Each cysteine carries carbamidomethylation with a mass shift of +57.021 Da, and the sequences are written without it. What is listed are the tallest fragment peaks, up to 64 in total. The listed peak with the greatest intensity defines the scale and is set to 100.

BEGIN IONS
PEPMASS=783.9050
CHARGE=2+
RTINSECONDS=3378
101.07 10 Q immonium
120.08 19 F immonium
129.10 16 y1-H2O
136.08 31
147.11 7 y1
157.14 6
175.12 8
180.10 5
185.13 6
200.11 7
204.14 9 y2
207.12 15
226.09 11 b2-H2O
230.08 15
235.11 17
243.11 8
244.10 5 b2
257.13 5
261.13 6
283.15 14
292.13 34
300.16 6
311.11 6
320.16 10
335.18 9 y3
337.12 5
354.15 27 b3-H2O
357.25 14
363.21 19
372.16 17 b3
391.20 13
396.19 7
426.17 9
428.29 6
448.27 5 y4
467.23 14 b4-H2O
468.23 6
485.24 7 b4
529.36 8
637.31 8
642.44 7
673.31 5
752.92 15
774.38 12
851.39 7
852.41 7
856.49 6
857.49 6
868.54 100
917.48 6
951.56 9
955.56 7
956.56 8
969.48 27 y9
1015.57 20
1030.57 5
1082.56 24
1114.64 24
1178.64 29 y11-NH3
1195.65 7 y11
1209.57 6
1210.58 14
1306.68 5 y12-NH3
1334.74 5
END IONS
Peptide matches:
  ENQLLTGDFTLMGK: 99%
Molecular formula: C68H111N17O23S
Calculated mass: 1565.7759 Da
Precursor mass error: +12.4 ppm
Bond coverage: 8 of 13
Likely co-fragmented peptide: FYDALVEAEVAPLK/2 at m/z 782.93, with 357.25 y3 | 426.17 b3 | 428.29 y4 | 856.49 y8 | 955.56 y9

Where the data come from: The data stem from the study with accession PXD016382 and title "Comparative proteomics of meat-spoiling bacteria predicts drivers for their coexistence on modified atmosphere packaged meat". The sample: material: bacterial cells; medium: meat simulation medium; time: exponential growth phase. Protease for the digest: trypsin. The spectra come from Q Exactive HF-X, and fragmentation was by HCD.